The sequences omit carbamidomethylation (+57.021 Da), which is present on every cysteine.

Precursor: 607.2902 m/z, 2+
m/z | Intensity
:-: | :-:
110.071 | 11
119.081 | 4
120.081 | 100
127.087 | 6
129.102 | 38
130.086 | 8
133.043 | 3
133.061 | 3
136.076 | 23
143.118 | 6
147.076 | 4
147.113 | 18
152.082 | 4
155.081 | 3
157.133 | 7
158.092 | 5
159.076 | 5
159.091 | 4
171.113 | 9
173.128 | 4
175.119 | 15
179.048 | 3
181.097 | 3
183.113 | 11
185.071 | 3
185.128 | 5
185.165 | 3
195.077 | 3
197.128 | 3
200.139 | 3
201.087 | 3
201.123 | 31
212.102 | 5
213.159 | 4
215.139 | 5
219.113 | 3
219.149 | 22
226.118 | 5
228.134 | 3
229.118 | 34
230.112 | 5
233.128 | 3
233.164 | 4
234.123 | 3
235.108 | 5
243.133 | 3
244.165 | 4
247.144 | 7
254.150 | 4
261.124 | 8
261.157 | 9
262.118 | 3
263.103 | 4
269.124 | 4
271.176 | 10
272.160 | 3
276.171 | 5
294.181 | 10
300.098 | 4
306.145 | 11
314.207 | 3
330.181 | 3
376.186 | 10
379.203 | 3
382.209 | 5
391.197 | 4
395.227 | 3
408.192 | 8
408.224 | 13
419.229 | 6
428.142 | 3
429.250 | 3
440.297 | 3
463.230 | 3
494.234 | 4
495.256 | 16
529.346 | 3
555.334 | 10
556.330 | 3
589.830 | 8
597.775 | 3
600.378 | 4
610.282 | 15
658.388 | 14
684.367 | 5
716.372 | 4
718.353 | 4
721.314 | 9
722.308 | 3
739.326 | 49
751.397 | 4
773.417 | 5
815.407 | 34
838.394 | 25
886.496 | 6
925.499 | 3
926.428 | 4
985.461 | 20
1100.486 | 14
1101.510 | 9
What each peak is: y1 +K at 147.113, y2 +F at 294.181, y3 +N at 408.224, y4 +S at 495.256, y5 +D at 610.282, y6 +E at 739.326, y7 +V at 838.394, y8 +F at 985.461, y9 +D at 1100.486, b2 +LD at 229.118, b3 +F at 376.186, y1-H2O at 129.102, y1-NH3 at 130.086, y2-H2O at 276.171, y3-NH3 at 391.197, y6-H2O at 721.314, a2 at 201.123, int. FV-CO at 219.149, int. NF-CO at 234.123, int. DF-CO at 235.108, int. FV at 247.144, int. NF at 262.118, int. DF at 263.103, immonium F at 120.081
Top candidate: LDFVEDSNFK
Match confidence: confident, 99%
Formula: C55H80N12O19
Monoisotopic mass: 1212.5663 Da
Mass error: -0.3 ppm
Explained intensity: 52%
Cleavages seen: 9 of 9
Taxon: Bos taurus
Order not shown by the fragments: none

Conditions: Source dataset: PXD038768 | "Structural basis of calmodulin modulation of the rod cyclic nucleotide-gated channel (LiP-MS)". This one is from Bos taurus. Experimental condition: material: rod outer segment membranes. Digestion protease: trypsin. Note that the data were acquired on Orbitrap Exploris 480 with HCD fragmentation.